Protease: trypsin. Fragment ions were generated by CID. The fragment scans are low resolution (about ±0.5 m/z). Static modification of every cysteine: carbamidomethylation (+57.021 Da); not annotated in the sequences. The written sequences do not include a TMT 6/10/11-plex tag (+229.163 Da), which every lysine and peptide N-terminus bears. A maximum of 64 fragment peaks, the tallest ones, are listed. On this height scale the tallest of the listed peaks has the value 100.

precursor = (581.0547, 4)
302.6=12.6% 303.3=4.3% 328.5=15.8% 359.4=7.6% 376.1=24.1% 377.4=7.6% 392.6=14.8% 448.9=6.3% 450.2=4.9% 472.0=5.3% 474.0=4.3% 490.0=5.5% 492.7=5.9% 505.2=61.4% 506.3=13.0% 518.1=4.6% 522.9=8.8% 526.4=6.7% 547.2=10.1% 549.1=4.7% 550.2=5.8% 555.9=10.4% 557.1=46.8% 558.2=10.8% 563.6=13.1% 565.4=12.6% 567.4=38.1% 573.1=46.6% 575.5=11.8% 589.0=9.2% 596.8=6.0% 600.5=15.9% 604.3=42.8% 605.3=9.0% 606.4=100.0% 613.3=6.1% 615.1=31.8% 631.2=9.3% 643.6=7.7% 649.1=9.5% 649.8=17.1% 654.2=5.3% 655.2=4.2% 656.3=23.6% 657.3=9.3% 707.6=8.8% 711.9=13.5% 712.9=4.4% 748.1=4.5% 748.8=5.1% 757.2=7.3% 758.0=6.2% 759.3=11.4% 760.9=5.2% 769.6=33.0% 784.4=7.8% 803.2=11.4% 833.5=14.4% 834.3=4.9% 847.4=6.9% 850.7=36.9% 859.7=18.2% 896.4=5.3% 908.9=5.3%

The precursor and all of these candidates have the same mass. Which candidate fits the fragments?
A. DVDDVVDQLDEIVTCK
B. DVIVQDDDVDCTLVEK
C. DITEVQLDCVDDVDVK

Pick B, DVIVQDDDVDCTLVEK. Per candidate, the matched b and y ions number 4 for A, 15 for B and 1 for C.

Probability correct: 0.99
Identified fragments: {"y1": 376.1, "y2": 505.2, "y3": 604.3, "y3^2": 302.6, "y7^2": 547.2, "y8^2": 596.8, "y9^2": 654.2, "y10^2": 711.9, "y11^2": 769.6, "y12^2": 833.5, "b3": 557.1, "b4": 656.3, "b5": 784.4, "b8^2": 565.4, "b9^2": 615.1, "b14^2": 908.9, "y2 13C": 506.3, "b3 13C": 558.2, "y3 13C": 605.3, "b4 13C": 657.3}